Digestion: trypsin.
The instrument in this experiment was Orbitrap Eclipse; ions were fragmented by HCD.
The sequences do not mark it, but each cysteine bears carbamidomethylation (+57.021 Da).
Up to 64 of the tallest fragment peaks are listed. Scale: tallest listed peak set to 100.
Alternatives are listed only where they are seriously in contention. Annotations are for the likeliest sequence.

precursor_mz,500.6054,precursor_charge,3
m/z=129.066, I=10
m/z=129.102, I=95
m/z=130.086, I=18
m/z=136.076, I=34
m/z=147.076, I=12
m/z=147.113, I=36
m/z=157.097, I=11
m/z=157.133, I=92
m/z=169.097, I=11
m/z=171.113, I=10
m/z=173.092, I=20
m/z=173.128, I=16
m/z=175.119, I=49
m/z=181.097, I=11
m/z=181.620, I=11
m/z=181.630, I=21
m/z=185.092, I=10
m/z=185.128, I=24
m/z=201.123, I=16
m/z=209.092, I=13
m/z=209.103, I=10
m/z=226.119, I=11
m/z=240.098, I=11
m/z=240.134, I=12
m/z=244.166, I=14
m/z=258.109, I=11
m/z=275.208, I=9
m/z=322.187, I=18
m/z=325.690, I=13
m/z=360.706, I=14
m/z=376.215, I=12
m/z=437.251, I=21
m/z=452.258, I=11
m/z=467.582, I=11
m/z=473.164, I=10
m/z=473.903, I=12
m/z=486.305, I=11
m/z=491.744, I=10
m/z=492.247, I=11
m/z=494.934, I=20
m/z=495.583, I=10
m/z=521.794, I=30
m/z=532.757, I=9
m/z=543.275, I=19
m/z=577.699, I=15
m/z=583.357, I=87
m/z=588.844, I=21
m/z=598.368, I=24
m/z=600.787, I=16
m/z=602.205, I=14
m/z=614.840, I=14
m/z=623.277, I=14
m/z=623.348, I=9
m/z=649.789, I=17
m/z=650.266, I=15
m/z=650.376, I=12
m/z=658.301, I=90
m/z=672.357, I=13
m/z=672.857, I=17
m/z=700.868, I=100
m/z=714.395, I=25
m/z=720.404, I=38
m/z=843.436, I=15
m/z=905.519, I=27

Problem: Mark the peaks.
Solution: 700.868 (y13++); 129.102 (a2); 175.119 (y1); 720.404 (y6); 136.076 (immonium Y); 521.794 (y9++); 905.519 (y8); 437.251 (y3); 494.934 (precursor-NH3+++); 672.857 (y12++ iso1); 614.840 (y11++); 360.706 (y6++); 672.357 (y12++); 157.097 (b2); 467.582 (y13+++); 623.348 (y5)

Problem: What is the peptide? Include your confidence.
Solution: VGDSVHGKPSVVYR [99%]